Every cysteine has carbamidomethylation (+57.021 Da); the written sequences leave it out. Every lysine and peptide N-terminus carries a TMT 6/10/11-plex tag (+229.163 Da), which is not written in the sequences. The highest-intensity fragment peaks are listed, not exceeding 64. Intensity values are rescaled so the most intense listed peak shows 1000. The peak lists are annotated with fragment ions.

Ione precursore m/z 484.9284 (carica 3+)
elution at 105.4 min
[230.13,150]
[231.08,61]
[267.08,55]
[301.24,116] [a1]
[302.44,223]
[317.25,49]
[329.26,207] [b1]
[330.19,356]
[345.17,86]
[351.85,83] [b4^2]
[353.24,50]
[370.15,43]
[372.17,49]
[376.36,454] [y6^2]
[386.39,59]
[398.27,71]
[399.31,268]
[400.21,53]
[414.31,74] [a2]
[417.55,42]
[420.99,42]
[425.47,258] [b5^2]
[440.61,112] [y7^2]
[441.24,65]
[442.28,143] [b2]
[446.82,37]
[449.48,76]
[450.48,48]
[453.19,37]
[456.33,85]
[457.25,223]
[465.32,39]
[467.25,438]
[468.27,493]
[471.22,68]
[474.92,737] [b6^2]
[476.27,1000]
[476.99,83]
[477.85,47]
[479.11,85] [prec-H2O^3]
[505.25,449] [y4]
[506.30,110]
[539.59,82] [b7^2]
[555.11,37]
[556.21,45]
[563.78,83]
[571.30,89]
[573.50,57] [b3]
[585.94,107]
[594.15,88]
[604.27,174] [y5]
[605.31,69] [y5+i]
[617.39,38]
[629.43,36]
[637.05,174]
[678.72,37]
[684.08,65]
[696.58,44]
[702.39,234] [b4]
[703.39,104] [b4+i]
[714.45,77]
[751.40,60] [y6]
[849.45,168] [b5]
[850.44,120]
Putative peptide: VLMEFVENSR (confident)
Formula: C61[13C]4H106N15[15N]O19S; Error: -0.8 ppm; From protein: Choline transporter-like protein 1 (SLC44A1, Q8WWI5); Species: Homo sapiens; Observed mass: 1451.763 Da; Order taken from the database: N8-R10

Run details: Sample origin: Homo sapiens. Conditions of this sample: fraction: 18. Peptides were generated by digestion with trypsin. Fragmentation by CID; spectra measured on Orbitrap Fusion Lumos. MS2 resolution: low (0.5 m/z tolerance).